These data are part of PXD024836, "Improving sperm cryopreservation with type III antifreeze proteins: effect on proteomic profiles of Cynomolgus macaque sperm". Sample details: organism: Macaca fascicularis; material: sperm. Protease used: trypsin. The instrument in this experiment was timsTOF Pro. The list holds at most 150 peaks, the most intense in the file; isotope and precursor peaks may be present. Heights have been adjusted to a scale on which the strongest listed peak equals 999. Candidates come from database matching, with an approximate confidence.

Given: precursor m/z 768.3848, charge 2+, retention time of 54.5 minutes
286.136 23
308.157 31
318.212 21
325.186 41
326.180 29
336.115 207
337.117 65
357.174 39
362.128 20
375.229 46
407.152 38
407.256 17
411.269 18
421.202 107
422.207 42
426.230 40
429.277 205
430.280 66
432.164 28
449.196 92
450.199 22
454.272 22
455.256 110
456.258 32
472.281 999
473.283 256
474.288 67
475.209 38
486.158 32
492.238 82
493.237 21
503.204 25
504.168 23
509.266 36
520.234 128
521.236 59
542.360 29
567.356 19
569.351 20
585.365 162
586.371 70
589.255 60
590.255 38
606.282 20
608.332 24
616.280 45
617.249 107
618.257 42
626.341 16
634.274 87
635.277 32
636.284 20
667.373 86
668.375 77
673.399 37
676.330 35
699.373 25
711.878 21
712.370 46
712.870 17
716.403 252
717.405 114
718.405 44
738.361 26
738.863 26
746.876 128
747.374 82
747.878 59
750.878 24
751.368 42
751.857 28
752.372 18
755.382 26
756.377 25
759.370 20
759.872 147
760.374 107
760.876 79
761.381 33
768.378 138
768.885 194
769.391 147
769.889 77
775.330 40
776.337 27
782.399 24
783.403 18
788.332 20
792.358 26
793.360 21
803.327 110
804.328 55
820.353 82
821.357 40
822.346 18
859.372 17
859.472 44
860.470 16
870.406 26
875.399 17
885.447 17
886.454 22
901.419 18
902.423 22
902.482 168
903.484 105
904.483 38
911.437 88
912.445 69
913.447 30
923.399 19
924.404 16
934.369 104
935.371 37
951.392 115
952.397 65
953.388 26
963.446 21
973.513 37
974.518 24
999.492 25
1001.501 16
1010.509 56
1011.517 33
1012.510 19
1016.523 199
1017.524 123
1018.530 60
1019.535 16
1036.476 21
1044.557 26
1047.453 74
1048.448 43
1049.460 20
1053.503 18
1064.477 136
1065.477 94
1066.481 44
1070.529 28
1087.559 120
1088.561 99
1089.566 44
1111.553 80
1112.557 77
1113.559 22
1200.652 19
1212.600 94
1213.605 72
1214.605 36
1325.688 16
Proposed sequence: YGDLANWMIPGK[+43.0058]K
Posterior probability: 90%
Also possible: none found
Modified residues: carbamylation on K12 | Chemical formula: C70H106N18O19S | Theoretical neutral mass: 1534.7602 Da | Mass error: -3.4 ppm | Bonds covered: 9 of 12 | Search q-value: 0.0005 | Precursor neutral mass: 1534.755 Da
Fragment annotation: 318.212 y2 | 375.229 y3 | 472.281 y4 | 585.365 y5 | 716.403 y6 | 902.482 y7 | 1016.523 y8 | 1087.559 y9 | 1200.652 y10 | 336.115 b3 | 449.196 b4 | 520.234 b5 | 634.274 b6 | 820.353 b7 | 951.392 b8 | 1064.477 b9 | 454.272 y4-H2O | 455.256 y4-NH3 | 699.373 y6-NH3 | 885.447 y7-NH3 | 999.492 y8-NH3 | 1070.529 y9-NH3 | 617.249 b6-NH3 | 803.327 b7-NH3 | 934.369 b8-NH3 | 1047.453 b9-NH3 | 421.202 a4 | 492.238 a5 | 606.282 a6 | 792.358 a7 | 923.399 a8 | 1036.476 a9 | 759.370 precursor-H2O(2+) | 759.872 precursor-NH3(2+) | 768.378 precursor(2+) | 286.136 internal GDL | 326.180 internal PGK[+43.0058] | 357.174 internal GDLA | 432.164 internal NWM | 503.204 internal ANWM | 337.117 b3+i | 422.207 a4+i | 450.199 b4+i | 456.258 y4-NH3+i | 473.283 y4+i | 474.288 y4+2i | 493.237 a5+i | 521.236 b5+i | 586.371 y5+i | 618.257 b6-NH3+i | 635.277 b6+i | 636.284 b6+2i | 717.405 y6+i | 718.405 y6+2i | 760.374 precursor-NH3(2+)+i | 760.876 precursor-NH3(2+)+2i | 761.381 precursor-NH3(2+)+3i | 768.885 precursor(2+)+i | 769.391 precursor(2+)+2i | 769.889 precursor(2+)+3i | 793.360 a7+i | 804.328 b7-NH3+i | 821.357 b7+i | 903.484 y7+i | 904.483 y7+2i | 924.404 a8+i | 935.371 b8-NH3+i | 952.397 b8+i | 1017.524 y8+i | 1018.530 y8+2i | 1019.535 y8+3i | 1048.448 b9-NH3+i | 1049.460 b9-NH3+2i | 1065.477 b9+i | 1066.481 b9+2i | 1088.561 y9+i | 1089.566 y9+2i